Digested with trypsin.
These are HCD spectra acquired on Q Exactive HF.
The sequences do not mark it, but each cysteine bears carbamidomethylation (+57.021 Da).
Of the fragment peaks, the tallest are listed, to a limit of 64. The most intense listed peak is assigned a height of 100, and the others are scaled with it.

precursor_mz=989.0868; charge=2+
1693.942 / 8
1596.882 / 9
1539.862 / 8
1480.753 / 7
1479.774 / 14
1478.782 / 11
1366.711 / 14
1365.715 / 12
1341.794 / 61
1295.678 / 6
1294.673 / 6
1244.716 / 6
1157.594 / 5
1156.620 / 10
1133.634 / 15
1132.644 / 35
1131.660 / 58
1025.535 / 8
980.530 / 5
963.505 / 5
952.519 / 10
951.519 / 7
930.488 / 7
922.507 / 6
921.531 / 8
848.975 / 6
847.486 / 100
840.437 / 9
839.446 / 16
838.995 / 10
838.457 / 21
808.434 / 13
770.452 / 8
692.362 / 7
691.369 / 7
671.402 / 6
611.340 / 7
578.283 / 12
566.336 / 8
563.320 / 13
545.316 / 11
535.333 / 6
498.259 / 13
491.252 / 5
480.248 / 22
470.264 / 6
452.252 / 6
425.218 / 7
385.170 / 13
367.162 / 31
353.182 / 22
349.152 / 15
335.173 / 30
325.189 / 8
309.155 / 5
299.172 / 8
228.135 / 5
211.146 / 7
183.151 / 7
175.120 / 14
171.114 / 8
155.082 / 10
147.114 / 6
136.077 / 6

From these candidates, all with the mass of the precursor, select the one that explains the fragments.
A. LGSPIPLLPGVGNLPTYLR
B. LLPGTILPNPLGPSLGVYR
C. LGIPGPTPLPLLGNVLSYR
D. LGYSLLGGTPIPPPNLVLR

C: LGIPGPTPLPLLGNVLSYR. How many b and y ions does each candidate match? 3 for A, 2 for B, 16 for C and 2 for D.

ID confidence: very strong
Ion assignments: 136.077 immonium Y, 171.114 b2, 175.120 y1, 325.189 internal GIPG, 353.182 internal PGPT, 425.218 y3, 535.333 b6, 563.320 internal PGPTPL, 566.336 y10++, 671.402 y12++, 770.452 y14++, 808.434 y7, 847.486 y16++, 921.531 y8, 1131.660 y10, 1244.716 y11, 1341.794 y12, 1539.862 y14, 1596.882 y15, 1693.942 y16